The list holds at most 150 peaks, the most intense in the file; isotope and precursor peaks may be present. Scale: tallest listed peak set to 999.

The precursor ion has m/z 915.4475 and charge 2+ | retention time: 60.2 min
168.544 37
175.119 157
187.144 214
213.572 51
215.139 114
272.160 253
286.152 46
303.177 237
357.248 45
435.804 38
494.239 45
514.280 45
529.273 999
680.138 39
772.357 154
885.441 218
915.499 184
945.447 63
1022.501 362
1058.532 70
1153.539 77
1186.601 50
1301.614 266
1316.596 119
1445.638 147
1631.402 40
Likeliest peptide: TLGIEYMHIQDPEQR
Assignment confidence: very high
Runners-up: none in contention
Mods: none
Elemental formula: C79H124N22O26S
Mass error: +1.5 ppm
Bonds covered: 12 of 14
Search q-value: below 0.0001
Neutral mass: 1828.880 Da
Residues the ladder does not order: T1-L2, P12-E13
Peak annotations: y1 175.12, y2 303.18, y4 529.27, y6 772.36, y7 885.44, y8 1022.50, y9 1153.54, y10 1316.60, y11 1445.64, b2 215.14, b3 272.16, b5 514.28, b8 945.45, b9 1058.53, b10 1186.60, b11 1301.61, y2-NH3 286.15, a2 187.14

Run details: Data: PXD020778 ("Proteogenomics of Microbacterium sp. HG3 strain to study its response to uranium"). Sample source (organism): Microbacterium sp. Conditions of this sample: strain: HG3. Digestion of the proteins employed trypsin. Tandem mass spectra were obtained on Q Exactive HF.